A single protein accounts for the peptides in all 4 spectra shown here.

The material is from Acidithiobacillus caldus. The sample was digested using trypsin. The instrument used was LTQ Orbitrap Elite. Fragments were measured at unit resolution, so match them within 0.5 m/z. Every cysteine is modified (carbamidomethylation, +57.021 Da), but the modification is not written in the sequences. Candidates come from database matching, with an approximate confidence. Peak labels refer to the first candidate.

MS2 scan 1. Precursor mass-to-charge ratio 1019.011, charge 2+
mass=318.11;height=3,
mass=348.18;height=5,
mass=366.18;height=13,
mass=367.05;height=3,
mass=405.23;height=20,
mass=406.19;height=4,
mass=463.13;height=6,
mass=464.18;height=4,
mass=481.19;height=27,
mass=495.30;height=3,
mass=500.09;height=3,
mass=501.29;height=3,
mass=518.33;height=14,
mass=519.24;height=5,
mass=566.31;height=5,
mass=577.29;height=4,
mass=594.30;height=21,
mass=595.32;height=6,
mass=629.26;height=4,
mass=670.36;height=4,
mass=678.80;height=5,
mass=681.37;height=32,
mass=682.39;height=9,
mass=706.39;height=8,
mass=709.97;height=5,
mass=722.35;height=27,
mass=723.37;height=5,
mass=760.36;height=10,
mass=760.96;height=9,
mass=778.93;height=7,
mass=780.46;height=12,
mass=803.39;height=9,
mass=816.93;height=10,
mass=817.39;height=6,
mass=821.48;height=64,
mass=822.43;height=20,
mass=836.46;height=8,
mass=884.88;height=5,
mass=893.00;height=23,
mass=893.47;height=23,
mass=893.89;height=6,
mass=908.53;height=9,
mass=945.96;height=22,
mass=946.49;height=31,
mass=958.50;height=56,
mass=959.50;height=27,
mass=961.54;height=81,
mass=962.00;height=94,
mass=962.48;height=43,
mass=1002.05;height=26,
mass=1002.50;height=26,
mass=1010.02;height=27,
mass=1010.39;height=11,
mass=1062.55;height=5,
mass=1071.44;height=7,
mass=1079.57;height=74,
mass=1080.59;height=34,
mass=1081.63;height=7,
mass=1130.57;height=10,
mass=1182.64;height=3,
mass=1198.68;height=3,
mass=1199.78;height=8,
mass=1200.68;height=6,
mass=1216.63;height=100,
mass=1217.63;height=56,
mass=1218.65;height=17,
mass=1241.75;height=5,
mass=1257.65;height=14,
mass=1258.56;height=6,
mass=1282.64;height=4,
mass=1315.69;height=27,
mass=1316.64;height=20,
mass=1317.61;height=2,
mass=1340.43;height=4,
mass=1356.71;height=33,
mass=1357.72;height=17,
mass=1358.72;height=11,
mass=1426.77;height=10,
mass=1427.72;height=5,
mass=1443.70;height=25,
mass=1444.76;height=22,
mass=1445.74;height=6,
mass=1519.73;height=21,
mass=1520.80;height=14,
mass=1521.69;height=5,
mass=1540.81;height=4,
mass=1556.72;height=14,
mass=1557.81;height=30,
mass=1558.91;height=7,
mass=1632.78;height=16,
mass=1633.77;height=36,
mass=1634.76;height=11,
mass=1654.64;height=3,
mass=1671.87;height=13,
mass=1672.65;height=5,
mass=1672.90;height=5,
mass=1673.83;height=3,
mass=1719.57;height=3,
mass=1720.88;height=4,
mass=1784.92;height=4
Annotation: 318.11 = y3, 348.18 = b3-H2O, 366.18 = b3, 367.05 = b3 13C, 405.23 = y4, 406.19 = y4 13C, 463.13 = b4-H2O, 481.19 = b4, 501.29 = y5-NH3, 518.33 = y5, 519.24 = y5 13C, 566.31 = a5, 577.29 = b5-NH3, 594.30 = b5, 595.32 = b5 13C, 681.37 = y6, 682.39 = y6 13C, 722.35 = b6, 723.37 = b6 13C, 760.36 = b13²⁺, 778.93 = y14²⁺, 780.46 = y7, 803.39 = b7-H2O, 816.93 = b14²⁺, 821.48 = b7, 822.43 = b7 13C, 836.46 = y15²⁺, 893.00 = y16²⁺, 908.53 = y8, 945.96 = b17²⁺, 958.50 = b8, 959.50 = b8 13C, 962.00 = y17²⁺, 1010.02 = precursor-H2O²⁺, 1062.55 = y10-NH3, 1079.57 = y10, 1080.59 = y10 13C, 1198.68 = y11-H2O, 1216.63 = y11, 1217.63 = y11 13C, 1257.65 = b11, 1258.56 = b11 13C, 1315.69 = y12, 1316.64 = y12 13C, 1356.71 = b12, 1357.72 = b12 13C, 1426.77 = y13-NH3, 1427.72 = y13-NH3 13C, 1443.70 = y13, 1444.76 = y13 13C, 1519.73 = b13, 1520.80 = b13 13C, 1556.72 = y14, 1632.78 = b14, 1671.87 = y15, 1784.92 = y16
Putative peptide: DHLDIQVHGNQVYISGNK (99%)

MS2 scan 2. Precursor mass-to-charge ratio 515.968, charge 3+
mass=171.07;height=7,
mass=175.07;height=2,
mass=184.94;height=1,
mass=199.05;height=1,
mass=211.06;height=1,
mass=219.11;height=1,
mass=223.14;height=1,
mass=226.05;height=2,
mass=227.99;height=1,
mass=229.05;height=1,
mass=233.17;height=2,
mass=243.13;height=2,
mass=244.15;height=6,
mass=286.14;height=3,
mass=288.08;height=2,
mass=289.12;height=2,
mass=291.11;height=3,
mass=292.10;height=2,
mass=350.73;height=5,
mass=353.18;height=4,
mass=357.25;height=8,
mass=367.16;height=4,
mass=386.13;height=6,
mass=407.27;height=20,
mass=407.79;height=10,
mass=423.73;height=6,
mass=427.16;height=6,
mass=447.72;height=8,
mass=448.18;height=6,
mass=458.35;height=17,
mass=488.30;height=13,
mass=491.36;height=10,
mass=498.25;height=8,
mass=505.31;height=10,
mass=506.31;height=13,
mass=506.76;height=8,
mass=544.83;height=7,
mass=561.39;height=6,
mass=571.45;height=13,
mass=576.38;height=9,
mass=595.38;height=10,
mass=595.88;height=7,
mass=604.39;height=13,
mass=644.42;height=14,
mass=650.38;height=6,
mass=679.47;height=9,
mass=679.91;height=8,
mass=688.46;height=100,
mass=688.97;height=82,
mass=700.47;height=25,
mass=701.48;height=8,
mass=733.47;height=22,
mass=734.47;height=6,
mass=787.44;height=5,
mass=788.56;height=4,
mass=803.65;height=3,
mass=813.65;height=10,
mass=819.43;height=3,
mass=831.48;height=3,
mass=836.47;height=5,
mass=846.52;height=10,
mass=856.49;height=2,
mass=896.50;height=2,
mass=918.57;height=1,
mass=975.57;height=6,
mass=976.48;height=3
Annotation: 171.07 = b2, 244.15 = y2, 350.73 = y6²⁺, 357.25 = y3, 367.16 = b7²⁺, 407.27 = y7²⁺, 423.73 = b8²⁺, 458.35 = y4, 488.30 = b9²⁺, 544.83 = b10²⁺, 571.45 = y5, 595.38 = b11²⁺, 679.47 = y12-H2O²⁺, 688.46 = y12²⁺, 700.47 = y6, 701.48 = y6 13C, 733.47 = b7, 734.47 = b7 13C, 813.65 = y7, 846.52 = b8, 975.57 = b9, 976.48 = b9 13C
Putative peptide: AVYKDGVLELTLPK (99%)

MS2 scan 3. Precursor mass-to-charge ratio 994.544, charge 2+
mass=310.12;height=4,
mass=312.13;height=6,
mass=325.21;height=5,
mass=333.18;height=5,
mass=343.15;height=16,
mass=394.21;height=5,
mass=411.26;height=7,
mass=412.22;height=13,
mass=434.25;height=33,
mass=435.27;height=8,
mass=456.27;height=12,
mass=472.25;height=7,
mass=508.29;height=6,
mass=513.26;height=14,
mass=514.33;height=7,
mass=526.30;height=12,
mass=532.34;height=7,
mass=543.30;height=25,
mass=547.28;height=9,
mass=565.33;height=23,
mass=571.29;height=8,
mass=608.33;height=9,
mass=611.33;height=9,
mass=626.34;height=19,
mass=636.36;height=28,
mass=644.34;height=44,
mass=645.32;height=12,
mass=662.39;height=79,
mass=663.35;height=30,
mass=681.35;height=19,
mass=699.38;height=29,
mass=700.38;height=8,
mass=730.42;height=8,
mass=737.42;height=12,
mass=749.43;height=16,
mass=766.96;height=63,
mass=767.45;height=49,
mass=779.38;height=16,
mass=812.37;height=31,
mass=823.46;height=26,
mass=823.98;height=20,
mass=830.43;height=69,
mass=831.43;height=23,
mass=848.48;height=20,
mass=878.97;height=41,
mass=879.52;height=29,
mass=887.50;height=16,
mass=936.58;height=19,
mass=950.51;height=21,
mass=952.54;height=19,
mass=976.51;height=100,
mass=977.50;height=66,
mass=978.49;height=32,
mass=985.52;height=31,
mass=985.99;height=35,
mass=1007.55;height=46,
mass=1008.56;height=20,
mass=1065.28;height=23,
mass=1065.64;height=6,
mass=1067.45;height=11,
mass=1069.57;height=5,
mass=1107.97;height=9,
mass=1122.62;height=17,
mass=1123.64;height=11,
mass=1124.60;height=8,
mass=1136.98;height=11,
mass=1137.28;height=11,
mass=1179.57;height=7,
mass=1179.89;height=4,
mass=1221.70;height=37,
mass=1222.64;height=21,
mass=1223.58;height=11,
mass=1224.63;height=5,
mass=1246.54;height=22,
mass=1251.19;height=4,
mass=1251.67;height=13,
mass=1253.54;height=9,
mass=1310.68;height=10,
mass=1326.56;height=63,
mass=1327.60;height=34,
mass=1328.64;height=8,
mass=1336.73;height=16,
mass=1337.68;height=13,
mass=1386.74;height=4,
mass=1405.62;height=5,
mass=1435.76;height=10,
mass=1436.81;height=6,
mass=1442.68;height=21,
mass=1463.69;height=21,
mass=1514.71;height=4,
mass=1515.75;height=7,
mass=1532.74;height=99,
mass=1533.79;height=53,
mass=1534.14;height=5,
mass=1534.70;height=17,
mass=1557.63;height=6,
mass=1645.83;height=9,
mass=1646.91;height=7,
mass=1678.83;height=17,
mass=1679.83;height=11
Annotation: 310.12 = y2, 325.21 = b3-H2O, 343.15 = b3, 456.27 = b4, 611.33 = y11²⁺, 636.36 = y5, 737.42 = y6, 749.43 = b7-H2O, 766.96 = y14²⁺, 767.45 = b7, 823.46 = y15²⁺, 848.48 = b8-H2O or y7-NH3, 887.50 = y16²⁺, 936.58 = y8, 985.99 = precursor-H2O²⁺, 1007.55 = y9, 1008.56 = y9 13C, 1122.62 = y10, 1221.70 = y11, 1222.64 = y11 13C, 1251.67 = b12, 1336.73 = y12, 1337.68 = y12 13C, 1435.76 = y13, 1436.81 = y13 13C, 1514.71 = y14-H2O, 1515.75 = y14-NH3, 1532.74 = y14, 1533.79 = y14 13C, 1645.83 = y15, 1646.91 = y15 13C, 1678.83 = b16, 1679.83 = b16 13C
Putative peptide: TIQLPVDVDAAQTRAVYK (99%)

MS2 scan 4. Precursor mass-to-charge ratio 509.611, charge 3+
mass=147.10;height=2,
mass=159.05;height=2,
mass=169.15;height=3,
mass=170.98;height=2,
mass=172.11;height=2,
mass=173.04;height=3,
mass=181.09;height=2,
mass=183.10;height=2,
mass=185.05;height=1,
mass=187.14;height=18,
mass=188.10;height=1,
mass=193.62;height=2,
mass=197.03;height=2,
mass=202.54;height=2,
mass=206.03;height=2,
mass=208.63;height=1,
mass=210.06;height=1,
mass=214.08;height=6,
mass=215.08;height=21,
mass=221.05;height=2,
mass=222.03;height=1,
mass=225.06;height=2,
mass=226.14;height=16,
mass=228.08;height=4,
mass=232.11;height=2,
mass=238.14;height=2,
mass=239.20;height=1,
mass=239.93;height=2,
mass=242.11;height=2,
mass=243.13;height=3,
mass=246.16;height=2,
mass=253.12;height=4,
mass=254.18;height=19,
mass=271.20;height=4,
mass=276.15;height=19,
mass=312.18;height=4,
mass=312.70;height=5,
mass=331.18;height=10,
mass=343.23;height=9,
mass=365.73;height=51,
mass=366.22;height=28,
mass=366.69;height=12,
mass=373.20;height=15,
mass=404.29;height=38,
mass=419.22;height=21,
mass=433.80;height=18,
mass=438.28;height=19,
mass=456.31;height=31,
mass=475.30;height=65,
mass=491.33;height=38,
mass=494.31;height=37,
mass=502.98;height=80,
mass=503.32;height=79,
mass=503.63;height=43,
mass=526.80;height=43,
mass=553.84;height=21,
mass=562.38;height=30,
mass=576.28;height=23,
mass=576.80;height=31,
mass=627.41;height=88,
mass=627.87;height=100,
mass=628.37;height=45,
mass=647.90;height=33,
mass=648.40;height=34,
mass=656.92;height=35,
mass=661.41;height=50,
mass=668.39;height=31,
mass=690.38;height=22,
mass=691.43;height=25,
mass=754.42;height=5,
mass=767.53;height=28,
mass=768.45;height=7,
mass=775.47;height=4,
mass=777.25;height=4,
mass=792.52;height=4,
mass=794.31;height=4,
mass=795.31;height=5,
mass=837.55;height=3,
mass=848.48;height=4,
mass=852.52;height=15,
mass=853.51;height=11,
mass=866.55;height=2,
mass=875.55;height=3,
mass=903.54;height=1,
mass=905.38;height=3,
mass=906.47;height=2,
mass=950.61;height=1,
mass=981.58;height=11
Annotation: 187.14 = a2, 215.08 = b2, 238.14 = y4²⁺, 276.15 = y2, 331.18 = y6²⁺, 343.23 = b3, 404.29 = y3, 433.80 = b8²⁺, 438.28 = y8²⁺ or b4-H2O, 456.31 = b4, 475.30 = y4, 491.33 = b9²⁺, 503.63 = precursor-H2O³⁺, 526.80 = b10²⁺, 562.38 = b11²⁺, 656.92 = y12²⁺, 661.41 = y6, 767.53 = b7, 768.45 = b7 13C, 866.55 = b8, 875.55 = y8, 981.58 = b9
Putative peptide: TIQLPVDVDAAQTR (99%)

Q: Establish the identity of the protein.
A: Heat-shock protein Hsp20 (BAE27_12030, A0A1E7YSW6).

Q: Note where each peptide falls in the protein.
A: DHLDIQVHGNQVYISGNK (68-85), TIQLPVDVDAAQTR (109-122), TIQLPVDVDAAQTRAVYK (109-126), AVYKDGVLELTLPK (123-136).

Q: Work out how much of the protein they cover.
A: Residue count: 46 covered of 148 total (31%).